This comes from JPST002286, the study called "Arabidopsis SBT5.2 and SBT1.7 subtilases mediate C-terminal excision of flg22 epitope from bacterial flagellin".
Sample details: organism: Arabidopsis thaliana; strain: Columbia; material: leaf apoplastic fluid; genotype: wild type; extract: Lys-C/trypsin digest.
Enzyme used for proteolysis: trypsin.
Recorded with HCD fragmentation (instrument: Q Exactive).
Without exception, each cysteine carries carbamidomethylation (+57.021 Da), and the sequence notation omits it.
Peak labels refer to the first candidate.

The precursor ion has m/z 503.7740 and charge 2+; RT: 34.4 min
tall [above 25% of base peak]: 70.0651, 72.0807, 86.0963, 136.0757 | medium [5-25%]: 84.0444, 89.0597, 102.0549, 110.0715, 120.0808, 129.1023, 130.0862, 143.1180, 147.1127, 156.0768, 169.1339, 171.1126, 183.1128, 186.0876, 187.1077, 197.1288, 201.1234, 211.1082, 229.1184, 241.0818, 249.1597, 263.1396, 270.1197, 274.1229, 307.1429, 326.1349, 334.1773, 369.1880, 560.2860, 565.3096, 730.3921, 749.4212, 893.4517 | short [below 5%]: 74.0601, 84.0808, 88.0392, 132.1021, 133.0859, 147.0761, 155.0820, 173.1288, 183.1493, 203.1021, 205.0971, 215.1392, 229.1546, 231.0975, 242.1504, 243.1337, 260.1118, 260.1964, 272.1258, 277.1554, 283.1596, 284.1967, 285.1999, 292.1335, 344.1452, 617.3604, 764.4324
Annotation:
70.0651 → immonium P
72.0807 → immonium V
84.0808 → immonium K-NH3
86.0963 → immonium L/I
129.1023 → y(1)-H2O
130.0862 → y(1)-NH3
136.0757 → immonium Y
143.1180 → internal-GL-CO
147.1127 → y(1)
155.0820 → internal-GP
169.1339 → internal-PV-CO
171.1126 → internal-GL
197.1288 → internal-PV
249.1597 → a(2)
277.1554 → b(2)
307.1429 → y(2)
334.1773 → b(3)
560.2860 → y(5)
730.3921 → y(7)
893.4517 → y(8)
Hits:
1. IYGLGPVCK (prob. 0.99)
Monoisotopic mass: 1005.5317 Da; Matched intensity: 53%; Observed mass: 1005.533 Da